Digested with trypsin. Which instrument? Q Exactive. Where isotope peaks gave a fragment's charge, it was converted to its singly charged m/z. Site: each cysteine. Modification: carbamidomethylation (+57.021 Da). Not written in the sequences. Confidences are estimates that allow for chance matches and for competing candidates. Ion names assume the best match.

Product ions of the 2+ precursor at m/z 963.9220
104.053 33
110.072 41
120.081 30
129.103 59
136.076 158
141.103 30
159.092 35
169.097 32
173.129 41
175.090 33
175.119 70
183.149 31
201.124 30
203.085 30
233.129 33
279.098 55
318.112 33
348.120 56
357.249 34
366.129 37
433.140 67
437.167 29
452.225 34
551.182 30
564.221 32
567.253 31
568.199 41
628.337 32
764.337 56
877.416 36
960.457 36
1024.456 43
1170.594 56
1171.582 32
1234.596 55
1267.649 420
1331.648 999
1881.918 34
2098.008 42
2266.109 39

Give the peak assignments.
104.053  immonium M
136.076  immonium Y
173.129  internal LS-CO
175.090  a(2)
175.119  y(1)
201.124  internal LS
203.085  b(2)
279.098  internal DY
318.112  b(3)
433.140  b(4)
564.221  y(5)
764.337  y(7)
877.416  y(8)
960.457  y(9)-CH4SO
1024.456  y(9)
1170.594  y(11)-CH4SO
1234.596  y(11)
1267.649  y(12)-CH4SO
1331.648  y(12)

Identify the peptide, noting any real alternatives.
MADDYPPIM[Oxidation]LSLCGGDR
Estimated confidence: 0.99

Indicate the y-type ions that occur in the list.
y1, y5, y7, y8, y9, y11 and y12.